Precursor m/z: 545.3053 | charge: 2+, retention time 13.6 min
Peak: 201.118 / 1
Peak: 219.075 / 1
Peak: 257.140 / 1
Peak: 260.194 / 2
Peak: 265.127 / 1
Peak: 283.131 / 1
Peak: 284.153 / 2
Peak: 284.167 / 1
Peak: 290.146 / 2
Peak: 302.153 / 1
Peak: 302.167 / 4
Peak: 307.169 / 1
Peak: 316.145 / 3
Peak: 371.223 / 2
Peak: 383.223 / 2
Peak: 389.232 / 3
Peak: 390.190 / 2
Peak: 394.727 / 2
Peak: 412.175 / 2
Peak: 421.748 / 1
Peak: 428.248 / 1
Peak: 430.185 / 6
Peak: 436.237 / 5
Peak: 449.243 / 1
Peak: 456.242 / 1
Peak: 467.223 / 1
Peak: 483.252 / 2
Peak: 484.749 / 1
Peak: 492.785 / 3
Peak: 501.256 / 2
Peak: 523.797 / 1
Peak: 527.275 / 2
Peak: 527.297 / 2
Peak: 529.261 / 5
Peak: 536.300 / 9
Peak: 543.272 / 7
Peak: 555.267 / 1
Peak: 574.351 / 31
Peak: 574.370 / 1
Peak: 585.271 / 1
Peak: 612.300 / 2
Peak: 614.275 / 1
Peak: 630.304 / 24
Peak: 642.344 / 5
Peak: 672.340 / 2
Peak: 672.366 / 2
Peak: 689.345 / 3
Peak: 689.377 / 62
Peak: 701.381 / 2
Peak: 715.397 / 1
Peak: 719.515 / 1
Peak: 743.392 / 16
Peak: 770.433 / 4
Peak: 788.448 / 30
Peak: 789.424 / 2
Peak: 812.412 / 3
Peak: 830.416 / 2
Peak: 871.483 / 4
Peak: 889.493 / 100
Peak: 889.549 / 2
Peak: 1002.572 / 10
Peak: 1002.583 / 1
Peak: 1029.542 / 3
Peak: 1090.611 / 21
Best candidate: SITVDGKEIK 0.99
Chemical formula: C47H84N12O17
Error: -10.7 ppm
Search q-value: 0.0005
Termini: one end was not made by the enzyme
Order taken from the database: G6-K7, I9-K10
Matched peaks:
ion	m/z
b2	201.12
y2	260.19
b3-H2O	284.15
b3	302.17
y3-H2O	371.22
b4-H2O	383.22
y3	389.23
y7++	394.73
internal GKEI	428.25
y8-H2O++	436.24
y9-H2O++	492.79
precursor-H2O++	536.30
b6-H2O	555.27
y5	574.35
y6-NH3	672.34
y6	689.38
b7	701.38
y7-H2O	770.43
y7	788.45
b8-H2O	812.41
b8	830.42
y8-H2O	871.48
y8	889.49
y9	1002.58

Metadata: Digestion was done with trypsin.